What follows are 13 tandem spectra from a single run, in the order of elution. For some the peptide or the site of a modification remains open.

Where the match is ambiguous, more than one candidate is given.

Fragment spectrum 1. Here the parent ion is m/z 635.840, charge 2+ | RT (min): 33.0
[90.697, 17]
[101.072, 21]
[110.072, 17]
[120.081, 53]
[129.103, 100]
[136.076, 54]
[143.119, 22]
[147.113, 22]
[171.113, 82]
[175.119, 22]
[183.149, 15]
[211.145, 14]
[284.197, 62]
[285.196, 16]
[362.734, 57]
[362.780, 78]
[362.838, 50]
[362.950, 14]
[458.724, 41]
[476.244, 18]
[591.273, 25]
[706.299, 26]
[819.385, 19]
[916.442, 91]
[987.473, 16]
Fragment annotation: {"y1-H2O": 129.103, "a2": 143.119, "y1": 147.113, "b2": 171.113, "internal PI-CO": 183.149, "internal PI": 211.145, "b3": 284.197, "y9²⁺": 458.724, "y5": 476.244, "y6": 591.273, "y7": 706.299, "y8": 819.385, "y9": 916.442, "y10": 987.473}
ID: VAIAPIDN(deam)GNTGK [very high]
Formula: C54H91N15O20
Theoretical neutral mass: 1269.6565 Da
Cleavages seen: 8 of 12
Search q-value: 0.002
Protein's organism: Dictyostelium discoideum

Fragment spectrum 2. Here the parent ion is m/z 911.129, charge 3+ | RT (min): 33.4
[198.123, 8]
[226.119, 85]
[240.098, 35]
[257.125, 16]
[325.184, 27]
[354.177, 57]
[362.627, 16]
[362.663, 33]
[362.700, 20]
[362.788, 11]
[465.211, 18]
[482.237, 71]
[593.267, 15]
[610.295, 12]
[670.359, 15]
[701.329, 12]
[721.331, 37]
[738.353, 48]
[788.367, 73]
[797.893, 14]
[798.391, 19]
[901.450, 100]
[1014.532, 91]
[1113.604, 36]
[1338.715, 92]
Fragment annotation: {"internal QP-CO": 198.123, "internal QP": 226.119, "b2-NH3": 240.098, "b2": 257.125, "b3": 354.177, "b4-NH3": 465.211, "b4": 482.237, "b5-NH3": 593.267, "b5": 610.295, "y6": 701.329, "b6-NH3": 721.331, "b6": 738.353, "y7": 788.367, "y8": 901.450, "y9": 1014.532, "y10": 1113.604, "y12": 1338.715}
ID: QQPQQQPQQQSSPQVIISNNNSPR [high]
Formula: C112H183N39O41
Theoretical neutral mass: 2730.3434 Da
Cleavages seen: 11 of 23
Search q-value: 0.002
Protein's organism: Dictyostelium discoideum

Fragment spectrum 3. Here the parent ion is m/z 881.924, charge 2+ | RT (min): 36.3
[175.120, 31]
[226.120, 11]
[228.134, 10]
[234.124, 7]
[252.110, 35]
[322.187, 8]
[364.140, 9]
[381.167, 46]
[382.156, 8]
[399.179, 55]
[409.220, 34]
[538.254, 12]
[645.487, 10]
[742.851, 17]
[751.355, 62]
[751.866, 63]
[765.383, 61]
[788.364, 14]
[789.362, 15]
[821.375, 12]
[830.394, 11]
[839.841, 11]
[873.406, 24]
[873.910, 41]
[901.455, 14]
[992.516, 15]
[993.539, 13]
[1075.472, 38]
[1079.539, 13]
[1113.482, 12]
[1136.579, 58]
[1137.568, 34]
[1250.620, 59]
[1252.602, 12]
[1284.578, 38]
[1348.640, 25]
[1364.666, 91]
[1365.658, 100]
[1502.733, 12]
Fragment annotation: {"y1": 175.120, "internal NI": 228.134, "a2": 234.124, "internal HN": 252.110, "y2": 322.187, "b3-H2O": 381.167, "b3-NH3": 382.156, "b3": 399.179, "y3": 409.220, "y4": 538.254, "y13-NH3²⁺": 742.851, "y13²⁺": 751.355, "y6": 765.383, "prec-NH3²⁺": 873.406, "prec-NH3²⁺ iso1": 873.910, "y8": 992.516, "y9": 1079.539, "y10": 1136.579, "y11": 1250.620, "y12": 1364.666, "y12 iso1": 1365.658}
ID: NFHNNGSNINLESFR [very high]
Formula: C75H111N25O25
Theoretical neutral mass: 1761.8183 Da
Cleavages seen: 11 of 14
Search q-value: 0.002
Protein's organism: Dictyostelium discoideum

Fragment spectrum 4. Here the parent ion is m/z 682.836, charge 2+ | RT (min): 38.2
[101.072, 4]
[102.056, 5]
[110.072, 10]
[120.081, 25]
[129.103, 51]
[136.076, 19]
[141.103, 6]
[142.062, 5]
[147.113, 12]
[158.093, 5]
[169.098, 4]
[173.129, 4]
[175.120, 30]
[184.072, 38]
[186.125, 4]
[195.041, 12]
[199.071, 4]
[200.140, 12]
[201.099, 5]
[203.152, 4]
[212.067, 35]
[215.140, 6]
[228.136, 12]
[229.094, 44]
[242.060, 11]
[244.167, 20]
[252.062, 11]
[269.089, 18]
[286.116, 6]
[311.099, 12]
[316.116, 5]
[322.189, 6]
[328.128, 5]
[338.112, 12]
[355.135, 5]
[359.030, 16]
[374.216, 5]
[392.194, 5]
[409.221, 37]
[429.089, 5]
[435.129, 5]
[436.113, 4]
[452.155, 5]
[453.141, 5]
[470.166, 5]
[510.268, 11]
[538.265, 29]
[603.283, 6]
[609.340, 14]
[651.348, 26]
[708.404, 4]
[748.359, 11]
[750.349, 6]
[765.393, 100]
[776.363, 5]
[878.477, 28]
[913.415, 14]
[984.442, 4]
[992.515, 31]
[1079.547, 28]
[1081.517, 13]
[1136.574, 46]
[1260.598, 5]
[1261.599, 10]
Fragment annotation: {"imm E": 102.056, "imm F": 120.081, "y1-NH3": 158.093, "y1": 175.120, "internal NI-CO": 200.140, "a2": 201.099, "b2-NH3": 212.067, "internal NI": 228.136, "b2": 229.094, "b3-NH3": 269.089, "b3": 286.116, "y2": 322.189, "b4-H2O": 355.135, "y3-NH3": 392.194, "y3": 409.221, "b5-NH3": 470.166, "y4": 538.265, "y5": 651.348, "y6-NH3": 748.359, "y6": 765.393, "y7": 878.477, "y8": 992.515, "y9": 1079.547, "y10": 1136.574}
ID: NNGSNINLESFR [very high]
Formula: C56H89N19O21
Theoretical neutral mass: 1363.6480 Da
Cleavages seen: 10 of 11
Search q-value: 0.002
Protein's organism: Dictyostelium discoideum

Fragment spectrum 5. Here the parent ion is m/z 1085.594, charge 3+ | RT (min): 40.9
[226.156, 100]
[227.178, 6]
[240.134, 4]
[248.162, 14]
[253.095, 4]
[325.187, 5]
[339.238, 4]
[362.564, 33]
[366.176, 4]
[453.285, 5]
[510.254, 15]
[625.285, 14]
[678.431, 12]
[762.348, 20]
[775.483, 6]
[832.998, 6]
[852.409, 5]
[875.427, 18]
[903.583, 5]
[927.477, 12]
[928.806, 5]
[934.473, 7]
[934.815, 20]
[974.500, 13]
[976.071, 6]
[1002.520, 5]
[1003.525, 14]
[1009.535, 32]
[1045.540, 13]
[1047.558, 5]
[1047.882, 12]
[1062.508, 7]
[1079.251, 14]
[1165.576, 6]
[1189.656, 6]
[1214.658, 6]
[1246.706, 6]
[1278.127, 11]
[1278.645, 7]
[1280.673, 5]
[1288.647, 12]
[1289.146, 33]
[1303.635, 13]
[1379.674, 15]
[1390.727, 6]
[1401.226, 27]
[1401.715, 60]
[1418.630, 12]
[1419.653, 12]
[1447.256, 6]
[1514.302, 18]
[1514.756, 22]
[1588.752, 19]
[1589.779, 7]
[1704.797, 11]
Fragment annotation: {"b2": 227.178, "y2": 248.162, "internal PVQ": 325.187, "b6²⁺": 339.238, "internal LHD": 366.176, "internal KPVQ": 453.285, "y4": 510.254, "y5": 625.285, "internal PKPVQK": 678.431, "y6": 762.348, "b14²⁺": 775.483, "b15²⁺": 832.998, "y7": 875.427, "y8": 974.500, "y27³⁺": 1009.535, "y9": 1045.540, "y19²⁺": 1062.508, "prec-NH3³⁺": 1079.251, "b22²⁺": 1189.656, "y23²⁺": 1288.647, "y23²⁺ iso1": 1289.146, "y11": 1303.635, "y25²⁺": 1401.226, "y12": 1418.630, "y14": 1588.752}
ID: ILPKPKPVQKPVSHDGIDEEAVLHDFDTK at M+2 [very high]
Formula: C147H234N38O45
Theoretical neutral mass: 3251.7190 Da
Cleavages seen: 15 of 28
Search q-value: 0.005
Protein's organism: Dictyostelium discoideum

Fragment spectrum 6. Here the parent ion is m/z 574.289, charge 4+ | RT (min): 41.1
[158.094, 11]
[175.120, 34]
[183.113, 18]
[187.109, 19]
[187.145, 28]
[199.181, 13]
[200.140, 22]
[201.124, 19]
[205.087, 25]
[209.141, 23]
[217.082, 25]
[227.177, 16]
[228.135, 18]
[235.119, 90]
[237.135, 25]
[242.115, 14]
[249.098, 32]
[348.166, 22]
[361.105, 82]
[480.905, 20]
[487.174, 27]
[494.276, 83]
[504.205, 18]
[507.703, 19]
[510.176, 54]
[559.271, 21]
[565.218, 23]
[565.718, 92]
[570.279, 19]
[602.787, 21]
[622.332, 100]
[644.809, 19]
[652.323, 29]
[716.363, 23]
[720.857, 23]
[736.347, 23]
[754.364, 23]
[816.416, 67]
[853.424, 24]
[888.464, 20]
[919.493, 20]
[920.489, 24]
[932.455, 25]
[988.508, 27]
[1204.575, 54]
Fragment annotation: {"y1-NH3": 158.094, "y1": 175.120, "internal VT-H2O": 183.113, "internal VT": 201.124, "internal VH-CO": 209.141, "internal TD": 217.082, "b2": 235.119, "internal VH": 237.135, "internal PGS": 242.115, "y13³⁺": 480.905, "y4": 494.276, "y11²⁺": 602.787, "y5": 622.332, "y12²⁺": 652.323, "y13²⁺": 720.857, "b7-H2O": 736.347, "b7": 754.364, "y7": 816.416, "b8": 853.424, "y9": 988.508, "y11": 1204.575}
ID: HPGSFDIVHVTDTAGHQFATR at M+1 [very high]
Formula: C101H149N31O31
Theoretical neutral mass: 2292.1036 Da
Cleavages seen: 10 of 20
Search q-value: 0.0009
Protein's organism: Dictyostelium discoideum

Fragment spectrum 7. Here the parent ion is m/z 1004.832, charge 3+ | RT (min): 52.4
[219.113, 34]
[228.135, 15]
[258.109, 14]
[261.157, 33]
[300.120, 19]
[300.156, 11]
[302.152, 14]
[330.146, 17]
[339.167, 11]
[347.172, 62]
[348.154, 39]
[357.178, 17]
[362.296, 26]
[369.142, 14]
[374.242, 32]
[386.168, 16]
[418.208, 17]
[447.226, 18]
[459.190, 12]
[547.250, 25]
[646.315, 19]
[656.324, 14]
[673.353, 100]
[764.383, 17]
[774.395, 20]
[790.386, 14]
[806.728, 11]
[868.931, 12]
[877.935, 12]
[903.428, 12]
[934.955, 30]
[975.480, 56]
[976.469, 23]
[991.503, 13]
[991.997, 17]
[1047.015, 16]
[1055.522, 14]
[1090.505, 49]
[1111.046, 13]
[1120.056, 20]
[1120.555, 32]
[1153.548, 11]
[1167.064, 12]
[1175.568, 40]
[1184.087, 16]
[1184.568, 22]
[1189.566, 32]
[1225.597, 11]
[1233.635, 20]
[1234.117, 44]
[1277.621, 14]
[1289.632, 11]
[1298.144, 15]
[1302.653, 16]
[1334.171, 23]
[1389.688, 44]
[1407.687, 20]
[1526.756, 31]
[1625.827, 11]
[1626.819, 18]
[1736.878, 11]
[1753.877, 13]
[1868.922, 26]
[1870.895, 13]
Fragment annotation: {"internal FA": 219.113, "internal VQ": 228.135, "internal QE": 258.109, "y2": 261.157, "internal PSD": 300.120, "internal AEV": 300.156, "b3-NH3": 330.146, "internal EVQ-H2O": 339.167, "b3": 347.172, "internal EVQ": 357.178, "y3": 374.242, "internal QEQ": 386.168, "b4": 418.208, "internal FAEV": 447.226, "b5": 547.250, "b6": 646.315, "y6-NH3": 656.324, "y6": 673.353, "y7": 774.395, "y16-H2O²⁺": 868.931, "y16²⁺": 877.935, "b8": 903.428, "y17²⁺": 934.955, "y9": 975.480, "y18²⁺": 991.503, "y18²⁺ iso1": 991.997, "y19-NH3²⁺": 1047.015, "y19²⁺": 1055.522, "y10": 1090.505, "b20-H2O²⁺": 1111.046, "b20²⁺": 1120.056, "b20²⁺ iso1": 1120.555, "y21-NH3²⁺": 1175.568, "y21²⁺": 1184.087, "y11": 1189.566, "y23-NH3²⁺": 1289.632, "y23²⁺": 1298.144, "y12": 1302.653, "y13": 1389.688, "y14": 1526.756, "y15": 1625.827, "y15 iso1": 1626.819, "y16-H2O": 1736.878, "y17": 1868.922}
ID: AQFAEVQEQLNQ(deam)VHSLVDSNTPSDLNK [low] / AQFAEVQEQLN(deam)QVHSLVDSNTPSDLNK [low]
Protein's organism: Dictyostelium discoideum

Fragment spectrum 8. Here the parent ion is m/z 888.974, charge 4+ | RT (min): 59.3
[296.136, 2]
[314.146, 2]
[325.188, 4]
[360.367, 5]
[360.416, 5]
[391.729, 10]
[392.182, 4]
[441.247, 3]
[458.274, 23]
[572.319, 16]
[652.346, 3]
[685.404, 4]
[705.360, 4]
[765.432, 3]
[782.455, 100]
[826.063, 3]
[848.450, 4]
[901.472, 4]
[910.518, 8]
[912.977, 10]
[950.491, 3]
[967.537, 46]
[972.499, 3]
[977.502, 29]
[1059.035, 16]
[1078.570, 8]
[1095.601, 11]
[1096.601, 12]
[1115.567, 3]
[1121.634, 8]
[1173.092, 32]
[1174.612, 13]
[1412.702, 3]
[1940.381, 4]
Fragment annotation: {"internal QGQ": 314.146, "internal PIN": 325.188, "y7²⁺": 391.729, "internal YLD": 392.182, "y4-NH3": 441.247, "y4": 458.274, "y5": 572.319, "y6": 685.404, "b7": 705.360, "y7-NH3": 765.432, "y7": 782.455, "b17²⁺": 848.450, "b9": 901.472, "y8": 910.518, "b18²⁺": 912.977, "y9-NH3": 950.491, "y9": 967.537, "b19²⁺": 977.502, "b20²⁺": 1059.035, "y10-NH3": 1078.570, "y10": 1095.601, "y10 iso1": 1096.601, "b21²⁺": 1115.567, "b22²⁺": 1173.092, "b14": 1412.702}
ID: IFN(deam)GSGKPVDKGPNVLAEEYLDIQGQPINPSVR [high]
Formula: C158H250N42O51
Theoretical neutral mass: 3551.8260 Da
Cleavages seen: 16 of 32
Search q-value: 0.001
Protein's organism: Dictyostelium discoideum

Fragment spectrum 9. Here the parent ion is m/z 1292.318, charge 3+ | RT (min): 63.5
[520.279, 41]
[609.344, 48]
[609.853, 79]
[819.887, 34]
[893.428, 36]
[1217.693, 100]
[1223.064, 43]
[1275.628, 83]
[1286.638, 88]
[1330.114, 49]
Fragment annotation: {"y5": 520.279, "y11²⁺": 609.344, "b14²⁺": 819.887, "b15²⁺": 893.428, "y11": 1217.693, "b11": 1275.628, "prec-NH3³⁺": 1286.638}
ID: ELESSRPVETFPHEFLWTEEVN(deam)SRDLLIASQSK [low]

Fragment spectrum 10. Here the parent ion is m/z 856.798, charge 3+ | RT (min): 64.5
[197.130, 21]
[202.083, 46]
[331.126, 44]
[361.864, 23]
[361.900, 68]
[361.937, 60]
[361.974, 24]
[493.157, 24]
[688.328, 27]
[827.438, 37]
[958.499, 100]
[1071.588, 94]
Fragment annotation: {"b2": 202.083, "b3": 331.126, "y7-NH3": 827.438, "y8": 958.499, "y9": 1071.588}
ID: NSEIILKDLENNIINNNQDIIK at M+1 [very low] / NSEIILKDLEN(deam)NIINNNQDIIK [very low] / NSEIILKDLENN(deam)IINNNQDIIK [very low]

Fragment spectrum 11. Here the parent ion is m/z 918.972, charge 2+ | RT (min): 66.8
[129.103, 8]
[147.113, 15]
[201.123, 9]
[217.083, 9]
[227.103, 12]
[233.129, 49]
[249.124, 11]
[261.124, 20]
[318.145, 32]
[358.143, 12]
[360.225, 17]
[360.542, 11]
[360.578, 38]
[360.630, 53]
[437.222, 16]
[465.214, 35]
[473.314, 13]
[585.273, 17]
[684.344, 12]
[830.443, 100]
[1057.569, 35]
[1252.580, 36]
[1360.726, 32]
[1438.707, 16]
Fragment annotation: {"y1-H2O": 129.103, "y1": 147.113, "b2": 217.083, "internal PYG": 318.145, "internal PEM": 358.143, "y3": 360.225, "internal PYGF": 465.214, "y4": 473.314, "internal PEMIN": 585.273, "internal PEMINV": 684.344, "y7": 830.443, "y9": 1057.569, "y12": 1360.726}
ID: SEPYGFVNLPEMINVK [high]
Formula: C84H129N19O25S
Theoretical neutral mass: 1835.9128 Da
Cleavages seen: 7 of 15
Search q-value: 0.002
Protein's organism: Dictyostelium discoideum

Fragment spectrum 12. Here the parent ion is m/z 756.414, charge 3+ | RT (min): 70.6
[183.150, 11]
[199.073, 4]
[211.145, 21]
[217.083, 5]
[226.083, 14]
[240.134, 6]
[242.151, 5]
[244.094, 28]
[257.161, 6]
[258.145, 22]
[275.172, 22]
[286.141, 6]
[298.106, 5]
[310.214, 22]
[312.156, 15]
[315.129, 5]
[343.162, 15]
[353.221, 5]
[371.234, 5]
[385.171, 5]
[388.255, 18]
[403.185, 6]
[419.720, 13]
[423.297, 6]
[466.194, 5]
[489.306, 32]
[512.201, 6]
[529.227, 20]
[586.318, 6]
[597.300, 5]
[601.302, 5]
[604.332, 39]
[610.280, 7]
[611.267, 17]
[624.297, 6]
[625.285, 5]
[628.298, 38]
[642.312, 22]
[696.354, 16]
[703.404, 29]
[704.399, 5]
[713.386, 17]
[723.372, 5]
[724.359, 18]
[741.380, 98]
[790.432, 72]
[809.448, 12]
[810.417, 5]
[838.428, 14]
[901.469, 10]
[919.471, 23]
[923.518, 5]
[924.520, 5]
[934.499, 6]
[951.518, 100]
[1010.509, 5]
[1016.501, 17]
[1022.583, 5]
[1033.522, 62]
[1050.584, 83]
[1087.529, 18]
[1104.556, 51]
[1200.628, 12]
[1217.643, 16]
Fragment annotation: {"internal PL-CO": 183.150, "internal ES-H2O": 199.073, "internal PL": 211.145, "internal ES": 217.083, "internal NE-H2O": 226.083, "internal LQ": 242.151, "internal NE": 244.094, "y2-H2O": 257.161, "a3": 258.145, "y2": 275.172, "b3": 286.141, "internal VPL": 310.214, "internal ANE": 315.129, "internal NEV": 343.162, "y3-NH3": 371.234, "y3": 388.255, "internal SVDT": 403.185, "internal PLVI": 423.297, "y4": 489.306, "y5-H2O": 586.318, "y5": 604.332, "b6-H2O": 624.297, "b6-NH3": 625.285, "b6": 642.312, "y6": 703.404, "a7": 713.386, "b7-H2O": 723.372, "b7-NH3": 724.359, "b7": 741.380, "y7": 790.432, "b8": 838.428, "y8-H2O": 901.469, "y8": 919.471, "a9": 923.518, "a9 iso1": 924.520, "b9-NH3": 934.499, "b9": 951.518, "y9-NH3": 1016.501, "y9": 1033.522, "b10": 1050.584, "y10-NH3": 1087.529, "y10": 1104.556, "y11": 1217.643}
ID: IN(deam)GINEVPLVIANESVDTLQK [high]
Formula: C99H167N25O35
Theoretical neutral mass: 2266.2056 Da
Cleavages seen: 15 of 20
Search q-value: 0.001
Protein's organism: Dictyostelium discoideum

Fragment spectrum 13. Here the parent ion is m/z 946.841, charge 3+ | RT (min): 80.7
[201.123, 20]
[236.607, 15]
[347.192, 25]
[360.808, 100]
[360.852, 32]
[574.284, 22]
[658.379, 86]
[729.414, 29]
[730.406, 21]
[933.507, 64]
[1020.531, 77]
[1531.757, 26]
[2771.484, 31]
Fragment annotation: {"b2": 201.123, "y3": 347.192, "y6": 658.379, "y7": 729.414, "y9": 933.507, "y10": 1020.531}
ID: TVVDYLIGVSLN(deam)GVTTNASGFAPTLAEK [low] / TVVDYLIGVSLNGVTTNASGFAPTLAEK at M+1 [very low] / TVVDYLIGVSLNGVTTN(deam)ASGFAPTLAEK [very low]

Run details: Sample organism: Dictyostelium discoideum. Digestion was done with trypsin. Instrument: Q Exactive (fragmentation by HCD).